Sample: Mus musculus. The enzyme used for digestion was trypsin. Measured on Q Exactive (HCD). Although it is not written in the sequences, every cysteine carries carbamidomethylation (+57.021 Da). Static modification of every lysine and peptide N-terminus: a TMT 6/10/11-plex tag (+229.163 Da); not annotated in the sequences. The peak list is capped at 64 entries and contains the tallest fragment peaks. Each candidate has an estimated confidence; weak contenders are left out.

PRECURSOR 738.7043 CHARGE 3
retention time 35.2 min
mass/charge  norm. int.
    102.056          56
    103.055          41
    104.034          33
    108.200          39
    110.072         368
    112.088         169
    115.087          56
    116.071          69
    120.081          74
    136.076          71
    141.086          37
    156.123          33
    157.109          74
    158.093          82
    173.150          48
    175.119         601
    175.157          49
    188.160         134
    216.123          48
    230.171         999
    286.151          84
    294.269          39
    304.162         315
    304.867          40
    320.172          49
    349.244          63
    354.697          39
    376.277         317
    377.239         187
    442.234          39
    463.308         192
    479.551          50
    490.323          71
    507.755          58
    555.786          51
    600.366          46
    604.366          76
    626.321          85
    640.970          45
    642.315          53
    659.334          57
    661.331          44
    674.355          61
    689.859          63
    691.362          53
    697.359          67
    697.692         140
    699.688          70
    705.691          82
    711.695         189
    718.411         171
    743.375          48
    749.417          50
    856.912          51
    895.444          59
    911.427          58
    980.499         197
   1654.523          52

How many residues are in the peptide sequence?
Length: 15 residues.

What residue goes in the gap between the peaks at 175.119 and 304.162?
The gap is 129.043, which matches glutamate (E), residue mass 129.043.

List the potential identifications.
FLNNFDRDM(+15.99)NRLEER
Match confidence: confident, 99%

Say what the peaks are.
230.171 whole tag | 175.119 y1+ | 304.162 y2+ | 980.499 b6+ | 377.239 b1+ | 718.411 b4+ | 112.088 imm R-NH3 | 626.321 b8++ | 286.151 y2-H2O+ | 158.093 y1-NH3+ | 604.366 b3+ | 120.081 imm F | 157.109 y1-H2O+ | 490.323 b2+ | 349.244 a1+ | 102.056 imm E

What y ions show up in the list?
y1 and y2.